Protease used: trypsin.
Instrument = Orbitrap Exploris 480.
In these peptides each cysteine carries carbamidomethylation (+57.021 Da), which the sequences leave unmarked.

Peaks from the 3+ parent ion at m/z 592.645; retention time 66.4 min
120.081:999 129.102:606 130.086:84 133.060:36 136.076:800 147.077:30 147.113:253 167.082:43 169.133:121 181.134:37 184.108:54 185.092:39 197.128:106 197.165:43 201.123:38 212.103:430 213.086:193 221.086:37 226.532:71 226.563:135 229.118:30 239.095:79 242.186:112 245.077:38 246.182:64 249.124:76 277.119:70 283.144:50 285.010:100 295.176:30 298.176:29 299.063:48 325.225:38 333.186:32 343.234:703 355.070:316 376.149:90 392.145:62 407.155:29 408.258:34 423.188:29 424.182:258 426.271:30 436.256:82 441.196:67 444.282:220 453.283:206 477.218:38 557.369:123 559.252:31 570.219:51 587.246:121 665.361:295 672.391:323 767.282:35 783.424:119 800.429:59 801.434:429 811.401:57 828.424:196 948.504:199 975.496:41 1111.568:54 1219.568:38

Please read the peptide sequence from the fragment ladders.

The precursor appears at m/z 592.645 with charge 3+; its neutral mass is 1774.913 Da.

Take water plus a proton (19.018) as the start and read the y series from the C-terminus:
y1 147.113: +128.095 = K
y2 246.182: +99.069 = V
y3 343.234: +97.052 = P
y4 444.282: +101.048 = T
y5 557.369: +113.087 = L/I
y6 672.391: +115.022 = D
y7 801.434: +129.043 = E
y8 948.504: +147.070 = F
y9 1111.568: +163.064 = Y
How far from the last y ion to MH+? 664.35 = a gap (residues unknown)

b series, reading in from the N-terminus, initial value a proton (1.007):
b2 242.186: +241.179 = perhaps K + L/I (order unknown)
b4 453.283: +211.097 = perhaps N + P (order unknown)
b6 665.361: +212.078 = perhaps D + P (order unknown)
b7 828.424: +163.063 = Y
b8 975.496: +147.072 = F
b10 1219.568: +244.072 = perhaps D + E, or M(+15.99) + P (order unknown)

Result: [241.179 Da][211.097 Da][212.078 Da]YFEDLTPVK, incomplete where a mass is shown. Any L could be I.

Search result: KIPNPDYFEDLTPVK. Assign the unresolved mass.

KI accounts for the 241.179 gap (calc. 241.179).
PN accounts for the 211.097 gap (calc. 211.096).
PD accounts for the 212.078 gap (calc. 212.080).
The whole peptide comes to 1774.914 Da, against 1774.913 measured.

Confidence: near certain
Matched peaks: 147.113 y1; 246.182 y2; 343.234 y3; 444.282 y4; 557.369 y5; 672.391 y6; 801.434 y7; 948.504 y8; 1111.568 y9; 242.186 b2; 453.283 b4; 665.361 b6; 333.186 b6^2; 828.424 b7; 975.496 b8; 1219.568 b10; 129.102 y1-H2O; 130.086 y1-NH3; 325.225 y3-H2O; 426.271 y4-H2O; 783.424 y7-H2O; 436.256 b4-NH3; 811.401 b7-NH3; 800.429 a7; 169.133 internal-PV-CO; 184.108 internal-PN-CO; 185.092 internal-PD-CO; 197.128 internal-PV; 201.123 internal-DL-CO; 212.103 internal-PN; 213.086 internal-PD; 229.118 internal-DL; 245.077 internal-ED; 249.124 internal-FE-CO; 277.119 internal-FE; 298.176 internal-TPV; 376.149 internal-PDY; 392.145 internal-FED; 424.182 internal-PNPD; 587.246 internal-PNPDY; 120.081 immonium F; 136.076 immonium Y